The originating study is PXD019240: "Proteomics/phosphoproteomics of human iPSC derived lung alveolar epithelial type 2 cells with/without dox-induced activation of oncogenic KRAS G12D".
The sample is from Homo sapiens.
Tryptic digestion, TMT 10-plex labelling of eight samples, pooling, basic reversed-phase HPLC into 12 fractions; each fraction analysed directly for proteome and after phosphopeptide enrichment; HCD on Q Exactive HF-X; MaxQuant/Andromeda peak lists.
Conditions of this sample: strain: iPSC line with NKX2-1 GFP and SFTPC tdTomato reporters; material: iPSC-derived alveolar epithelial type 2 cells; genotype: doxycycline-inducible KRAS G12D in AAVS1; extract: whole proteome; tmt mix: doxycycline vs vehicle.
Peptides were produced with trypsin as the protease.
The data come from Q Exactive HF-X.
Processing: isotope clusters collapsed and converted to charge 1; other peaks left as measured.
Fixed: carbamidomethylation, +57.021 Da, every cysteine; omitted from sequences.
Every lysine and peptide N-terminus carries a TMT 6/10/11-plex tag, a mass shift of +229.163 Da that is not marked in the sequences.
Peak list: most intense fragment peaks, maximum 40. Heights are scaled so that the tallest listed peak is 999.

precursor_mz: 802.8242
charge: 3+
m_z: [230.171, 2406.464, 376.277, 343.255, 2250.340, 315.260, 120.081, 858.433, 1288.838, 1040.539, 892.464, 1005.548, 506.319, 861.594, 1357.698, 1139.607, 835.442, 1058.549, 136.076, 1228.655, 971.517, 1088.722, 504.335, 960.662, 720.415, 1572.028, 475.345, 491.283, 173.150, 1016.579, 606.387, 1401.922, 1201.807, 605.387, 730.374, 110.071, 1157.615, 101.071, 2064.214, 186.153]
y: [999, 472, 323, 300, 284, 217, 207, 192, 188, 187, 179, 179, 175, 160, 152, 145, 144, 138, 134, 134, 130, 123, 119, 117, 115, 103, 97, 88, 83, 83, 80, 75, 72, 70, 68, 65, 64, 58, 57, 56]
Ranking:
* IYVDDGLISLQVKQK: confident, 99%
Modifications: only the fixed ones | Formula: C102[13C]12H191N22[15N]3O30 | Calculated mass: 2405.4502 Da | Precursor error: +0.2 ppm | Intensity explained: 66% | Cleavages seen: 14 of 14 | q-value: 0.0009 | Source protein: Pyruvate kinase PKM (PKM, P14618) | Species: Homo sapiens | Stretches of unproven order: none
Peak labels: 376.277 is y1, 504.335 is y2, 861.594 is y3, 960.662 is y4, 1088.722 is y5, 1201.807 is y6, 1288.838 is y7, 1401.922 is y8, 1572.028 is y10, 2064.214 is y14, 343.255 is b1, 506.319 is b2, 605.387 is b3, 720.415 is b4, 835.442 is b5, 892.464 is b6, 1005.548 is b7, 315.260 is a1, 2406.464 is precursor, 101.071 is imm(Q), 136.076 is imm(Y), 230.171 is cleaved tag